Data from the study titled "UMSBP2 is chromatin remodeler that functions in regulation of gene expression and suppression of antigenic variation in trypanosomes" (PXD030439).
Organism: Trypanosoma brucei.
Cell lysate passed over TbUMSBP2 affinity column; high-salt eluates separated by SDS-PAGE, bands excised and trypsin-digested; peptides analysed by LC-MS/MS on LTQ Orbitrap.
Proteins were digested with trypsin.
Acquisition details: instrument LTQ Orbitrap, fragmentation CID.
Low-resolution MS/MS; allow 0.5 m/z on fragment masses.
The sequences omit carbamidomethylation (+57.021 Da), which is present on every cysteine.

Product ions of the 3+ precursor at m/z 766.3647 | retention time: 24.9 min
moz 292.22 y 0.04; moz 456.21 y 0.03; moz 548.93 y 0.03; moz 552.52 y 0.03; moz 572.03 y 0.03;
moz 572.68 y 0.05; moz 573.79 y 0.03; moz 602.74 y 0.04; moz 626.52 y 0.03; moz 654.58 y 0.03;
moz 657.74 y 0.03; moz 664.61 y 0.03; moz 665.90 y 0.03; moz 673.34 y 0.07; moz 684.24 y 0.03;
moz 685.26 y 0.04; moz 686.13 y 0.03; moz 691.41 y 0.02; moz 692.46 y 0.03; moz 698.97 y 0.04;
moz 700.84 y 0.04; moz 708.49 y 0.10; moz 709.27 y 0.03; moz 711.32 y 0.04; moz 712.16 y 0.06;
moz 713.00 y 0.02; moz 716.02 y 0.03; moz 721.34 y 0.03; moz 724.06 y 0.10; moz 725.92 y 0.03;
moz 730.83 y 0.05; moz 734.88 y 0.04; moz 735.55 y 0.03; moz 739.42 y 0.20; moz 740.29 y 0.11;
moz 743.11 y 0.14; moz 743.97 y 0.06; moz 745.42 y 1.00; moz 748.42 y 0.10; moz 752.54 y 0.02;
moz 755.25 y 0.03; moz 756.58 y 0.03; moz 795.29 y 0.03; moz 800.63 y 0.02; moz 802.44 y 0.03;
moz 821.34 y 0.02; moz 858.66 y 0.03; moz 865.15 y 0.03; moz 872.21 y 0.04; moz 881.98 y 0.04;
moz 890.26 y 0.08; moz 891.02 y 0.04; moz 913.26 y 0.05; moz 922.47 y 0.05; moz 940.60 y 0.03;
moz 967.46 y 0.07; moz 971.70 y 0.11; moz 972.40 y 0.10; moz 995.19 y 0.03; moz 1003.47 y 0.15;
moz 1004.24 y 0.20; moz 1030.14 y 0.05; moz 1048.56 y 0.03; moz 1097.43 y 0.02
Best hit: YKYNEDNKM[Oxidation]QFM[Oxidation]TANLVR (confident)
Modifications: oxidation on M9 and oxidation on M12; Formula: C99H153N27O32S2; Precursor mass error: +4.6 ppm; Intensity explained: 27%; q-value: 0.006; Stretches of unproven order: Y1-K2, Y3-D6, N7-Q10, T13-V17
Marked peaks: 1004.24 [b_16-NH3++]; 739.42 [b_11++]; 1003.47 [y_16++ or b_16-H2O++]; 743.11 [y_12++]; 708.49 [b_17+++]; 890.26 [b_14-H2O++ or b_14-NH3++]; 967.46 [y_8+]; 673.34 [y_6+]; 292.22 [b_2+]; 802.44 [y_7-H2O+]; 795.29 [b_6-H2O+]; 665.90 [b_10++]